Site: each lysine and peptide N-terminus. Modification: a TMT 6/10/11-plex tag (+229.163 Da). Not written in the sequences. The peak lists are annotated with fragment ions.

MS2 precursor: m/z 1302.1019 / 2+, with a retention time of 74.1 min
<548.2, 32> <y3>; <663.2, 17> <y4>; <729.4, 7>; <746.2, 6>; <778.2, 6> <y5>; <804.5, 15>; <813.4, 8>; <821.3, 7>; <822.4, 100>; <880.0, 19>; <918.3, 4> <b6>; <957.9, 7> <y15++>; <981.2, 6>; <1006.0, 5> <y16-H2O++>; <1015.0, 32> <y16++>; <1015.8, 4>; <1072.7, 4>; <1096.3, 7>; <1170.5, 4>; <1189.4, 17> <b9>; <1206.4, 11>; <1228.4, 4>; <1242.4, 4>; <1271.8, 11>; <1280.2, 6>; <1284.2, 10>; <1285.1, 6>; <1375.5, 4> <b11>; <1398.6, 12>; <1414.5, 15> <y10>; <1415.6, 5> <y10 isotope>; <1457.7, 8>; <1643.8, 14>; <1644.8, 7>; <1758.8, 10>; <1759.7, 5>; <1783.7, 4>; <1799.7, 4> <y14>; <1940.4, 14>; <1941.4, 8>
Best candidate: Q[Ammonia-loss]YANDNGVDGEWTYDDATK
Certainty: 30%
Lower-ranked matches: QYAN[Ammonia-loss]DNGVDGEWTYDDATK [30%]; QYANDN[Ammonia-loss]GVDGEWTYDDATK [15%]
The doubt is over which residue is modified.

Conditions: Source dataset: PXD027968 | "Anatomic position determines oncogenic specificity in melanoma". Sample species: Homo sapiens. Recorded for this sample: strain: WM3918; material: melanoma cells; genotype: CRKL overexpression; extract: anti-V5 immunoprecipitation; multiplexed groups: V5-tagged CRKL bait (6 replicates) and untagged CRKL control (5 replicates). Enzyme used for proteolysis: trypsin. Instrument and fragmentation method: Orbitrap Fusion Lumos, CID. Fragments were measured at unit resolution, so match them within 0.5 m/z.